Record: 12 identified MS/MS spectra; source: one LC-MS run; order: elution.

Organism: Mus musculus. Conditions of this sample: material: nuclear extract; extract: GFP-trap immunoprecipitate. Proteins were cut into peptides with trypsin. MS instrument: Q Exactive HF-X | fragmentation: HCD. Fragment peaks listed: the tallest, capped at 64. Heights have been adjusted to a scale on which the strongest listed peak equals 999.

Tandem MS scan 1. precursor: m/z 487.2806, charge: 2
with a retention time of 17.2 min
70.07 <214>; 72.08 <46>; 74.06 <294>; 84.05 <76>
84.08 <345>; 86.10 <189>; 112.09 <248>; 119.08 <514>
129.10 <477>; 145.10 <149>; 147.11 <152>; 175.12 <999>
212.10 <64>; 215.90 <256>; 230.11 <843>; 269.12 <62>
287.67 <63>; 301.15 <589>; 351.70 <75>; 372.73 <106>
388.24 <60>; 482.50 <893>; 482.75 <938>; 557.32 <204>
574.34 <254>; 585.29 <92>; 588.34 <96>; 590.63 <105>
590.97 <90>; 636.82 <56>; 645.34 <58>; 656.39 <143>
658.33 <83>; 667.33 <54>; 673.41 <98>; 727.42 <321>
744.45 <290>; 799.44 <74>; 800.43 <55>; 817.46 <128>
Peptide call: TQAVVSGRR
Estimated confidence: 0.99
Lower-ranked matches: none
Taxon: Mus musculus; Measured neutral mass: 972.547 Da
Peak assignments: 72.08 is V immonium, 74.06 is a1, 84.05 is Q-NH3 immonium, 112.09 is R-NH3 immonium, 175.12 is y1, 212.10 is b2-H2O, 230.11 is b2, 287.67 is y5++, 301.15 is b3, 372.73 is y7++, 388.24 is y3, 557.32 is y5-NH3, 574.34 is y5, 656.39 is y6-NH3, 673.41 is y6, 727.42 is y7-NH3, 744.45 is y7, 799.44 is b8

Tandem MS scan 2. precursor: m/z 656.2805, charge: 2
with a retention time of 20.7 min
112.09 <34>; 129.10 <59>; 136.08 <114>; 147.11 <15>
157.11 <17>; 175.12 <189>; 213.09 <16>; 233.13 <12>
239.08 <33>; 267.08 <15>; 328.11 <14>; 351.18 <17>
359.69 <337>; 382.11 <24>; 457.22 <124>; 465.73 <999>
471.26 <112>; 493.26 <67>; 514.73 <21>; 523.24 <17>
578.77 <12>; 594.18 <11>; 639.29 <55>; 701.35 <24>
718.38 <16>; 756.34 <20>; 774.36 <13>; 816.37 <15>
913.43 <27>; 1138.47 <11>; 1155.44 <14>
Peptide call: YCDPDSYHRR
Estimated confidence: 0.90
Lower-ranked matches: none
Taxon: Mus musculus; Measured neutral mass: 1310.546 Da
Peak assignments: 112.09 is R-NH3 immonium, 136.08 is Y immonium, 157.11 is y1-H2O, 175.12 is y1, 213.09 is int. DP, 239.08 is a2, 267.08 is b2, 328.11 is int. DPD, 351.18 is y5-NH3++, 359.69 is y5++, 382.11 is b3, 457.22 is y7-NH3++, 465.73 is y7++, 514.73 is y8-NH3++, 523.24 is y8++, 594.18 is b5, 701.35 is y5-NH3, 718.38 is y5, 756.34 is int. PDSYHR, 816.37 is y6-NH3, 913.43 is y7-NH3

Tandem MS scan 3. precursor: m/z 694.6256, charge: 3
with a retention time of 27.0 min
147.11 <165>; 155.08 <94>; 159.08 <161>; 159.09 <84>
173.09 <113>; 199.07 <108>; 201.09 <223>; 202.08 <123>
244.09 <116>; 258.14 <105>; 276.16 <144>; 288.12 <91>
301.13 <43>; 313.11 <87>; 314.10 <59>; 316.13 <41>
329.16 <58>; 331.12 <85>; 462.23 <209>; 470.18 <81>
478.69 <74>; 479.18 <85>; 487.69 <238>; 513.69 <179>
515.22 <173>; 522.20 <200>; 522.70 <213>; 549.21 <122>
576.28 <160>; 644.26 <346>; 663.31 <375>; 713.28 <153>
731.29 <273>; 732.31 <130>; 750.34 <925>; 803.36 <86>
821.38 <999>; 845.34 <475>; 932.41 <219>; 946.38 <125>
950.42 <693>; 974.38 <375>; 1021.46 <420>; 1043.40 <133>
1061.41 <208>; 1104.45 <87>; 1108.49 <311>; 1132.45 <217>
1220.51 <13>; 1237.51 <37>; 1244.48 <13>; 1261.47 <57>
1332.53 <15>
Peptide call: GDRGEESNESAEASSNWEK
Estimated confidence: 0.99
Lower-ranked matches: none
Taxon: Mus musculus; Measured neutral mass: 2080.855 Da
Peak assignments: 147.11 is y1, 159.08 is int. SA, 159.09 is W immonium, 173.09 is int. AE-CO, 201.09 is int. AE, 202.08 is int. SN, 244.09 is int. NE, 258.14 is y2-H2O, 276.16 is y2, 288.12 is int. ESA, 301.13 is int. NW, 313.11 is int. ESN-H2O, 316.13 is int. WE, 329.16 is b3, 331.12 is int. ESN, 462.23 is y3, 478.69 is b9-H2O++, 479.18 is b9-NH3++, 487.69 is b9++, 515.22 is b5, 522.20 is b10-H2O++, 522.70 is b10-NH3++, 576.28 is y4, 644.26 is b6, 663.31 is y5, 713.28 is b7-H2O, 731.29 is b7, 750.34 is y6, 803.36 is y7-H2O, 821.38 is y7, 845.34 is b8, 932.41 is y8-H2O, 946.38 is a9, 950.42 is y8, 974.38 is b9, 1021.46 is y9, 1043.40 is b10-H2O, 1061.41 is b10, 1104.45 is a11, 1108.49 is y10, 1132.45 is b11, 1220.51 is y11-NH3, 1332.53 is b13

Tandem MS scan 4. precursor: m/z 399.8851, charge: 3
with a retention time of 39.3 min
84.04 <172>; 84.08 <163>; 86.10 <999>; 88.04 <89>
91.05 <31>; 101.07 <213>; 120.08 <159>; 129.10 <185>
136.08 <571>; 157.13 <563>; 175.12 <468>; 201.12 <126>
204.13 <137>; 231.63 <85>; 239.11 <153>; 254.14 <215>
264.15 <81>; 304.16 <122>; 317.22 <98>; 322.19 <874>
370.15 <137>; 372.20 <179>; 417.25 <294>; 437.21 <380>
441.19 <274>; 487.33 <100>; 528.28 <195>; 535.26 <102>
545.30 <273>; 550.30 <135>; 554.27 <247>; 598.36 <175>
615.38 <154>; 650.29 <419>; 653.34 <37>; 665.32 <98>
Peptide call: THMALVQLER
Estimated confidence: 0.99
Lower-ranked matches: none
Taxon: Mus musculus; Measured neutral mass: 1196.633 Da
Peak assignments: 84.04 is E-H2O immonium, 86.10 is L/I immonium, 101.07 is Q immonium, 175.12 is y1, 239.11 is b2, 264.15 is y4-H2O++, 304.16 is y2, 370.15 is b3, 417.25 is y3, 441.19 is b4, 528.28 is y4-NH3, 545.30 is y4, 554.27 is b5, 653.34 is b6
Probably mixed in: GRGTYDLDFR (3+, m/z 400.53): 322.19 is y2, 372.20 is b4, 437.21 is y3, 535.26 is b5, 550.30 is y4, 650.29 is b6, 665.32 is y5

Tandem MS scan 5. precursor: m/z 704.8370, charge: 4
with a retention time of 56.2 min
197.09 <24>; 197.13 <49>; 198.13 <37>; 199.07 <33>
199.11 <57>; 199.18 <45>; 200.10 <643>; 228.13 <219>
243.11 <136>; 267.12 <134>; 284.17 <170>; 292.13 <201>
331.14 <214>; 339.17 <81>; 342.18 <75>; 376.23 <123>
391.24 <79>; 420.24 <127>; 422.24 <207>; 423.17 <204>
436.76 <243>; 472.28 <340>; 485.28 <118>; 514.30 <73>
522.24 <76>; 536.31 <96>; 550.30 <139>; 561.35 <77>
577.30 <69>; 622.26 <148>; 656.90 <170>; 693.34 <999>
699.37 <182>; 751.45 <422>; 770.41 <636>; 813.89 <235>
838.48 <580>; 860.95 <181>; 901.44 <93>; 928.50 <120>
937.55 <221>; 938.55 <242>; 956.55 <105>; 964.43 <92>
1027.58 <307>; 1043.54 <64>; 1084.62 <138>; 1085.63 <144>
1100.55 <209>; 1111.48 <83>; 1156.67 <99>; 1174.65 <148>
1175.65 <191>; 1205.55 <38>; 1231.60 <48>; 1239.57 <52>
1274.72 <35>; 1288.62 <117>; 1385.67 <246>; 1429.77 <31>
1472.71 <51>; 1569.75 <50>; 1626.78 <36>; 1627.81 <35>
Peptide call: AQMYQVQVNQGPSPGMGDQHLQFQK
Estimated confidence: 0.99
Lower-ranked matches: none
Taxon: Mus musculus; Measured neutral mass: 2815.319 Da
Peak assignments: 200.10 is b2, 331.14 is b3, 339.17 is int. GPSP, 342.18 is int. QVN, 422.24 is y3, 423.17 is int. QMY, 522.24 is int. MYQV, 550.30 is y4, 622.26 is b5, 693.34 is y12++, 813.89 is y15++, 928.50 is y7, 1043.54 is y8, 1100.55 is y9, 1231.60 is y10, 1288.62 is y11, 1385.67 is y12, 1472.71 is y13, 1569.75 is y14, 1626.78 is y15

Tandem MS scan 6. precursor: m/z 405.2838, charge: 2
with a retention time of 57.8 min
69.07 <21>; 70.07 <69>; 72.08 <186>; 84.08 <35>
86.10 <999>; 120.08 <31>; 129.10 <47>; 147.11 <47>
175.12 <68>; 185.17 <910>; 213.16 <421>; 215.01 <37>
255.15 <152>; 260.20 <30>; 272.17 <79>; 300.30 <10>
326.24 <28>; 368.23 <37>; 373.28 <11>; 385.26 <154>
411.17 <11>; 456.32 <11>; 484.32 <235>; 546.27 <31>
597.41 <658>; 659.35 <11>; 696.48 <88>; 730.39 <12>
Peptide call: IVLVLPR
Estimated confidence: 0.98
Lower-ranked matches: none
Measured neutral mass: 808.553 Da
Peak assignments: 70.07 is P immonium, 72.08 is V immonium, 86.10 is L/I immonium, 175.12 is y1, 185.17 is a2, 213.16 is b2, 255.15 is y2-NH3, 272.17 is y2, 326.24 is b3, 368.23 is y3-NH3, 385.26 is y3, 484.32 is y4, 597.41 is y5, 696.48 is y6

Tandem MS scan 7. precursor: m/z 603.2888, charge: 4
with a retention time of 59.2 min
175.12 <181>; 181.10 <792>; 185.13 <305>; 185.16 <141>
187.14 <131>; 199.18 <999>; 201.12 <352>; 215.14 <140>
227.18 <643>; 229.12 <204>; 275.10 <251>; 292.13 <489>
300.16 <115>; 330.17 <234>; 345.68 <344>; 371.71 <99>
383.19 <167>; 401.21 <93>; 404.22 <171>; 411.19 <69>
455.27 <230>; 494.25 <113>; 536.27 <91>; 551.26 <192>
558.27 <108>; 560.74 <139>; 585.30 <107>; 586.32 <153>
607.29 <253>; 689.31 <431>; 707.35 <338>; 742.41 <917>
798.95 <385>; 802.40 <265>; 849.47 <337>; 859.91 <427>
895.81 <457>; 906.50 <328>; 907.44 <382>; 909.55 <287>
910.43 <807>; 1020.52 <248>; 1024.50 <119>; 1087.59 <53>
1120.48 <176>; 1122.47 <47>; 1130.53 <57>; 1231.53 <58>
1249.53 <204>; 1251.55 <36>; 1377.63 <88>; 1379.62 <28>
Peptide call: YQADITDLLKEGEEDGRDQSK
Estimated confidence: 0.90
Lower-ranked matches: none
Taxon: Mus musculus; Measured neutral mass: 2409.126 Da
Peak assignments: 275.10 is b2-NH3, 292.13 is b2, 300.16 is int. ADI, 330.17 is int. DIT, 345.68 is y6++, 401.21 is int. ADIT, 560.74 is y10++, 607.29 is y16+++, 689.31 is y12++, 802.40 is y14++, 859.91 is y15++, 910.43 is y16++, 1024.50 is y18++, 1120.48 is y10, 1231.53 is y11-H2O, 1249.53 is y11, 1377.63 is y12

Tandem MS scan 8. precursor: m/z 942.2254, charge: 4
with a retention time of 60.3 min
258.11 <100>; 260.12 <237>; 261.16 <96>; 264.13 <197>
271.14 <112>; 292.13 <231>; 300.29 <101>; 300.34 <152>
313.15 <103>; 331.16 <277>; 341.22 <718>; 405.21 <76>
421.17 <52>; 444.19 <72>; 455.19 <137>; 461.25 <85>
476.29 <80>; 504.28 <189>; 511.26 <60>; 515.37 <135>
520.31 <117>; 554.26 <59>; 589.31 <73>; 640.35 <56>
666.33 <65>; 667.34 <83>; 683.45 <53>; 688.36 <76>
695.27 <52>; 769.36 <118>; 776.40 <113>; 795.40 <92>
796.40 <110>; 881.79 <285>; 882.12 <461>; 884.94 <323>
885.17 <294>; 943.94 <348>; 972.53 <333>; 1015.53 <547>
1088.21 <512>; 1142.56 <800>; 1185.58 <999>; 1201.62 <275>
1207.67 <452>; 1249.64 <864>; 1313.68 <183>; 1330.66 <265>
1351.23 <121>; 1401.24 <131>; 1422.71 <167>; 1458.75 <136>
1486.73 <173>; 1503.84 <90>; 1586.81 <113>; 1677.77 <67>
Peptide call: VLQYYQESEKPEELGSVTVQKEYSSSFDRVIK
Estimated confidence: 0.90
Lower-ranked matches: none
Taxon: Mus musculus; Measured neutral mass: 3764.872 Da
Peak assignments: 258.11 is int. QE, 264.13 is int. QY-CO, 292.13 is int. QY, 341.22 is b3, 405.21 is int. LQY, 421.17 is int. YQE, 455.19 is int. QYY, 476.29 is a4, 504.28 is b4, 515.37 is y4, 667.34 is b5, 795.40 is b6, 1015.53 is y18++, 1088.21 is y28+++, 1142.56 is y29+++, 1201.62 is y10, 1249.64 is y22++, 1313.68 is y23++, 1330.66 is y11, 1458.75 is y12, 1486.73 is b26-NH3++, 1586.81 is y13

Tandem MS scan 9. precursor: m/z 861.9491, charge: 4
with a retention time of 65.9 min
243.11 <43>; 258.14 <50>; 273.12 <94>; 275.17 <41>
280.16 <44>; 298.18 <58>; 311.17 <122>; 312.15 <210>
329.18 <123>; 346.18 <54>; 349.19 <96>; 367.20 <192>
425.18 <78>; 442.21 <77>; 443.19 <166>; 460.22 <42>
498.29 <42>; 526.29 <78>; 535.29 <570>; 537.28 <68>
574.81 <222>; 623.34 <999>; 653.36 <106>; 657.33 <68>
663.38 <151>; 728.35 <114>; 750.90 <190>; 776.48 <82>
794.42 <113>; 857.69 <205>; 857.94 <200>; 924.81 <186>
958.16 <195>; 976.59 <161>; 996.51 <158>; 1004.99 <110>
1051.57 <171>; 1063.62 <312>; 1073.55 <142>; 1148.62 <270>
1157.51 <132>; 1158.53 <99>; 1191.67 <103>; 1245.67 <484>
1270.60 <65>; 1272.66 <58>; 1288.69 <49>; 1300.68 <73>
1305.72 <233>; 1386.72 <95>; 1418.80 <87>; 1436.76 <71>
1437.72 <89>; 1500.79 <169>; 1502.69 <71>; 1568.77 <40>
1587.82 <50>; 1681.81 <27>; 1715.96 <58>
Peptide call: QVTMLTGNGGGWNREQPSLLNQSLSLKPYQK
Estimated confidence: 0.90
Lower-ranked matches: none
Taxon: Mus musculus; Measured neutral mass: 3443.767 Da
Peak assignments: 243.11 is int. NQ, 258.14 is y2-NH3, 273.12 is int. TGN, 275.17 is y2, 280.16 is int. PSL-H2O, 298.18 is int. PSL, 311.17 is b3-H2O, 312.15 is b3-NH3, 329.18 is b3, 346.18 is int. TML, 442.21 is b4-H2O, 443.19 is b4-NH3, 460.22 is b4, 535.29 is y4, 653.36 is y11++, 657.33 is b6-NH3, 663.38 is y5, 728.35 is b14-NH3++, 857.69 is precursor-NH3++++, 857.94 is precursor-NH3++++ M+1, 958.16 is y26+++, 1004.99 is b19-H2O++, 1063.62 is y9, 1191.67 is y10, 1288.69 is y11-NH3, 1300.68 is y23++, 1305.72 is y11, 1418.80 is y12, 1715.96 is y15

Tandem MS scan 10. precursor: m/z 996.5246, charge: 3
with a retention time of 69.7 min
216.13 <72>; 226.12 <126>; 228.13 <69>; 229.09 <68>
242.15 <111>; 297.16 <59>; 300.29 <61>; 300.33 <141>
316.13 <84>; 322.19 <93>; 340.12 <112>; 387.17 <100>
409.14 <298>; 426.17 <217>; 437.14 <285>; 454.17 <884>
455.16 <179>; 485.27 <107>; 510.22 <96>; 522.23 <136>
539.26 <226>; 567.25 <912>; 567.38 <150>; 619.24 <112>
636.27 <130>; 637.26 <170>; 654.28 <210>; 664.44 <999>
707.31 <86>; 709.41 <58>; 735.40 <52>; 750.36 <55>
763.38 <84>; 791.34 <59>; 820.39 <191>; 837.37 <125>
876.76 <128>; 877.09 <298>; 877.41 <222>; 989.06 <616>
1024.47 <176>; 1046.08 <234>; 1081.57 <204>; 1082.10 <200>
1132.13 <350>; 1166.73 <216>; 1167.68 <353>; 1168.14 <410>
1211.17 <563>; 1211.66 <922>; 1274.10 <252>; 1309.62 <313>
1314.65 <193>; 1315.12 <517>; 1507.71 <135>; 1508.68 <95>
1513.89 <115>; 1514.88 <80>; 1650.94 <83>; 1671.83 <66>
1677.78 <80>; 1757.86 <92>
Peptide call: (pyro)-QNNNLSATANPQTHSFISSLSKPPPLIK
Estimated confidence: 0.90
Lower-ranked matches: none
Taxon: Mus musculus; Measured neutral mass: 2986.552 Da
Peak assignments: 216.13 is int. SK, 226.12 is int. PQ, 228.13 is int. NL, 229.09 is int. NN, 340.12 is b3, 426.17 is a4, 437.14 is b4-NH3, 454.17 is b4, 539.26 is a5, 567.25 is b5, 567.38 is y5, 636.27 is b6-H2O, 637.26 is b6-NH3, 654.28 is b6, 664.44 is y6, 707.31 is b7-H2O, 989.06 is y18++, 1046.08 is y19++, 1132.13 is y21++, 1166.73 is y11, 1211.17 is y23++, 1211.66 is y23++ M+1, 1513.89 is y14, 1650.94 is y15

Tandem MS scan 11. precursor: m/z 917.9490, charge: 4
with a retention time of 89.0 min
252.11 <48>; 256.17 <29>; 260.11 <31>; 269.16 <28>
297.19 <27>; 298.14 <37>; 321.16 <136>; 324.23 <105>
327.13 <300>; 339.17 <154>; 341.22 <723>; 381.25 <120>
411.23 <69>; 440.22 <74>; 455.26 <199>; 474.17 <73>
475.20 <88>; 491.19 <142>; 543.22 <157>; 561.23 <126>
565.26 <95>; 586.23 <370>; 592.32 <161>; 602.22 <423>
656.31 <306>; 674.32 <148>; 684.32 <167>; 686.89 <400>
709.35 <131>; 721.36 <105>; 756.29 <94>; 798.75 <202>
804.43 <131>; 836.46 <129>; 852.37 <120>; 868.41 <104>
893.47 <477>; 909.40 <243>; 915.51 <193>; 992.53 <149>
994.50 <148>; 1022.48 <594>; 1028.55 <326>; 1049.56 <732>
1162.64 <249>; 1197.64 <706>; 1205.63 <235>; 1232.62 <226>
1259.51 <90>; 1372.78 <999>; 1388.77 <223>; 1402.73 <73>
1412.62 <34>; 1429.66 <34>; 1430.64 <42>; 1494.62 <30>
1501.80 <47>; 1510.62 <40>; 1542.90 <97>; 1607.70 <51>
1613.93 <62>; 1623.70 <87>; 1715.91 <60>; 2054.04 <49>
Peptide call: DLMGGSLPNDM(ox)QPGPSPESEAGLPLLGVGMIHNPPK
Estimated confidence: 0.90
Lower-ranked matches: none
Taxon: Mus musculus; Measured neutral mass: 3667.767 Da
Peak assignments: 252.11 is int. HN, 324.23 is int. LPL, 327.13 is int. PND, 339.17 is int. PGPS, 341.22 is y3, 381.25 is int. GLPL, 440.22 is int. LPND, 455.26 is y4, 543.22 is b6-H2O, 561.23 is b6, 565.26 is int. PGPSPE, 592.32 is y5, 602.22 is int. PNDM(ox)Q, 656.31 is b7-H2O, 674.32 is b7, 686.89 is y13++, 798.75 is y24+++, 836.46 is y7, 893.47 is y8, 915.51 is y18++, 992.53 is y9, 1028.55 is y20++, 1049.56 is y10, 1162.64 is y11, 1197.64 is y24++, 1372.78 is y13, 1542.90 is y15, 1613.93 is y16

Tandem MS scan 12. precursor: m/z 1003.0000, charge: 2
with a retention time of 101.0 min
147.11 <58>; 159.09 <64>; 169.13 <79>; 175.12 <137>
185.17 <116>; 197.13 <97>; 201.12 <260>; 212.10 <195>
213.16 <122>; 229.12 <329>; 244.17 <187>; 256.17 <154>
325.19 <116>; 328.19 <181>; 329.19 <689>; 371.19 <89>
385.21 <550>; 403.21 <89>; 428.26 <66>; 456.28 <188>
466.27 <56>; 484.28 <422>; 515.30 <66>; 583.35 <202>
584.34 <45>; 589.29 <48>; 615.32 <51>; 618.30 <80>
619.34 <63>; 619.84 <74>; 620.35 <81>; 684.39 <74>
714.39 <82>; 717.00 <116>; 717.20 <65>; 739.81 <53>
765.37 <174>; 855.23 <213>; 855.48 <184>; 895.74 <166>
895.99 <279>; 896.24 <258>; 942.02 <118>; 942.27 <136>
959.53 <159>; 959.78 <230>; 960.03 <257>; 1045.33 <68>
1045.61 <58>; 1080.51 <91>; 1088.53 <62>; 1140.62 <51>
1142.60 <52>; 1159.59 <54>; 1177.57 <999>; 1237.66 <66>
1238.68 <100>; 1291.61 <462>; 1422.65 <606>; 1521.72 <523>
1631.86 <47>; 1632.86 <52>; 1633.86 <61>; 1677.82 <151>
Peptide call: DLVGVVMNPSEVFCSVPGR
Estimated confidence: 0.99
Lower-ranked matches: none
Taxon: Mus musculus; Measured neutral mass: 2003.985 Da
Peak assignments: 169.13 is int. VP-CO, 175.12 is y1, 185.17 is int. LV-CO, 197.13 is int. VP, 201.12 is a2, 212.10 is int. NP, 213.16 is int. LV, 229.12 is b2, 256.17 is int. VGV, 328.19 is b3, 329.19 is y3, 385.21 is b4, 428.26 is y4, 456.28 is a5, 466.27 is b5-H2O, 484.28 is b5, 515.30 is y5, 583.35 is b6, 589.29 is y11++, 618.30 is y6, 714.39 is b7, 765.37 is y7, 1080.51 is y10, 1177.57 is y11, 1291.61 is y12, 1422.65 is y13, 1521.72 is y14, 1677.82 is y16